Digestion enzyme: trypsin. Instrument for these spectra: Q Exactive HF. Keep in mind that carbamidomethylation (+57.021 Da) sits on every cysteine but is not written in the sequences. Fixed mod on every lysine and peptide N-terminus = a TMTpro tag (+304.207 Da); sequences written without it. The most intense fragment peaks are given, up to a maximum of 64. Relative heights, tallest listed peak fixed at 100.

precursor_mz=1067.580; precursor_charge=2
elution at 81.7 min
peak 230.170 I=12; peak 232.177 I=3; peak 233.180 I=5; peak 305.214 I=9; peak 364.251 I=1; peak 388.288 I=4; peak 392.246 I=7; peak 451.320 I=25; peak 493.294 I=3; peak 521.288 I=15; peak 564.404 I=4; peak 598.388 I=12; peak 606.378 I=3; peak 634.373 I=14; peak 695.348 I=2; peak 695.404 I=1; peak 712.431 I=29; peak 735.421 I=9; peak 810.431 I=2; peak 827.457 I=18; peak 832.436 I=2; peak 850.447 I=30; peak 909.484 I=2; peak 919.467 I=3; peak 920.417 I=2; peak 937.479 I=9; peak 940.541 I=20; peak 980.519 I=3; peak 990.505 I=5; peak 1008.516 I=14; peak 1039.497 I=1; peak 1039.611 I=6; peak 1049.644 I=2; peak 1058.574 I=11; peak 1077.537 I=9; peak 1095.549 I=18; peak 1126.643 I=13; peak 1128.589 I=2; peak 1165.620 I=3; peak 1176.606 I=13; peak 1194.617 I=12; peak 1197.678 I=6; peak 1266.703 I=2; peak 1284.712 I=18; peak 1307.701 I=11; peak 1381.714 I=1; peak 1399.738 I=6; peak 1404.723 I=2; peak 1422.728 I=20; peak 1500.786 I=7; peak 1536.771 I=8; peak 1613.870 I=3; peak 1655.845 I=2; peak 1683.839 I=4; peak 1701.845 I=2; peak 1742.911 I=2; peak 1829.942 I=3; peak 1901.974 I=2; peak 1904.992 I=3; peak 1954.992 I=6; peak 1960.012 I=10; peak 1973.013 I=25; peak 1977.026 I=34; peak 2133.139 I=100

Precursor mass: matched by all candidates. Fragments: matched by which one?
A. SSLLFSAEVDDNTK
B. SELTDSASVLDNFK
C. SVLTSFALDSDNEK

Choice B (SELTDSASVLDNFK). The b and y ions that match come to 4 for A, 26 for B and 4 for C.

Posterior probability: 99%
Peak assignments: {"850.447": "b5", "712.431": "y3", "451.320": "y1", "1422.728": "b11", "940.541": "y5", "827.457": "y4", "1095.549": "b8", "1284.712": "y9", "521.288": "b2", "1008.516": "b7", "634.373": "b3", "1176.606": "b9-H2O", "1126.643": "y7", "1194.617": "b9", "598.388": "y2", "1307.701": "b10", "1058.574": "precursor-H2O(2+)", "937.479": "b6", "735.421": "b4", "305.214": "tag ion", "1077.537": "b8-H2O", "1536.771": "b12", "392.246": "b1", "1500.786": "y11", "1039.611": "y6", "1197.678": "y8", "1399.738": "y10", "990.505": "b7-H2O", "1683.839": "b13", "606.378": "a3", "980.519": "a7", "1613.870": "y12", "919.467": "b6-H2O", "493.294": "a2", "1266.703": "y9-H2O", "1742.911": "y13", "1655.845": "a13", "1404.723": "b11-H2O", "909.484": "a6", "810.431": "y4-NH3", "832.436": "b5-H2O", "695.404": "y3-NH3", "364.251": "a1"}